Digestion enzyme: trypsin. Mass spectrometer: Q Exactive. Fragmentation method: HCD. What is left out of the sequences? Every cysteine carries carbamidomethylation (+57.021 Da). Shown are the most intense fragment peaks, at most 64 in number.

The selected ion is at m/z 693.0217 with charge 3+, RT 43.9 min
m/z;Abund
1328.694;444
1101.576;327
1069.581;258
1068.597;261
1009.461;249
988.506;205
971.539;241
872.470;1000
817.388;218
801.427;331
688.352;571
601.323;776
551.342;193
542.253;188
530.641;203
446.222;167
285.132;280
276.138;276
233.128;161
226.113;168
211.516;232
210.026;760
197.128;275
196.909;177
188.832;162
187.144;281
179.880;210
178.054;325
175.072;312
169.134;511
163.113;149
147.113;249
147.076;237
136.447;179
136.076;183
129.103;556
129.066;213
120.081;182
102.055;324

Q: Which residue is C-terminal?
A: Residue: lysine (K).

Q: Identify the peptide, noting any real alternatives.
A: SSEGIM[Oxidation]KPYPVALSPDLEK (high)

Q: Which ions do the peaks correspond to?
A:
m/z 102.055: imm(E)
m/z 129.103: y1-18
m/z 136.076: imm(Y)
m/z 147.076: a2
m/z 147.113: y1
m/z 169.134: internal PV-28
m/z 175.072: b2
m/z 197.128: internal PV
m/z 276.138: internal M[Oxidation]K
m/z 601.323: y5
m/z 688.352: y6
m/z 801.427: y7
m/z 872.470: y8
m/z 971.539: y9
m/z 1009.461: b9
m/z 1068.597: y10
m/z 1328.694: y12

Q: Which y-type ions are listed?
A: y1, y5, y6, y7, y8, y9, y10 and y12.

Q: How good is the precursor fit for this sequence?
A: The calculated m/z equals 693.0222; accordingly, the error equals -0.8 ppm.